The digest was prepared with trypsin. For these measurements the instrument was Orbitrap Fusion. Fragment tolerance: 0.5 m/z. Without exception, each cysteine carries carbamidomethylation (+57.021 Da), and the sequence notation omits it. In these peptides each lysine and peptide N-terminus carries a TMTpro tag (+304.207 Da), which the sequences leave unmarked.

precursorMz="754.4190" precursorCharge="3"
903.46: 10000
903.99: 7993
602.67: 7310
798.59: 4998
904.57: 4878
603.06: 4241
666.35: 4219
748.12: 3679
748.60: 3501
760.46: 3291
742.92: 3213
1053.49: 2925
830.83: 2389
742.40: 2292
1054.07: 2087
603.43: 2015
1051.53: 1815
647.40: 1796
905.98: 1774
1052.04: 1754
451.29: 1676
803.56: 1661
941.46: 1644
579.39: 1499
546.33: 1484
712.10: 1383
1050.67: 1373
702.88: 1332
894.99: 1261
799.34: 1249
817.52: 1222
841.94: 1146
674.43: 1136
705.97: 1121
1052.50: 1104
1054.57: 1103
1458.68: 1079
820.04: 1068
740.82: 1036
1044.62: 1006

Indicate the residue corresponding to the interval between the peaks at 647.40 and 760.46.
gap=113.06; residue=leucine or isoleucine (L/I); residue mass=113.08

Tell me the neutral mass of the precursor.
The calculation (m/z − 1.00728) × 3 returns 2260.235 Da.

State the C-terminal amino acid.
K, lysine.

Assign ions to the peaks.
b11++ (798.59), y3 (666.35), p-H2O+++ (748.60), b4 (760.46), y10-H2O++ or b4-H2O (742.40), b3 (647.40), b13++ or y13-H2O++ (905.98), y1 (451.29), y4 (803.56), y2 (579.39), b2 (546.33), y9++ (702.88), b12++ (841.94), b10 (1458.68)

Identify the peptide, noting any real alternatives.
1. QITIPSQEQEHSQK (0.99)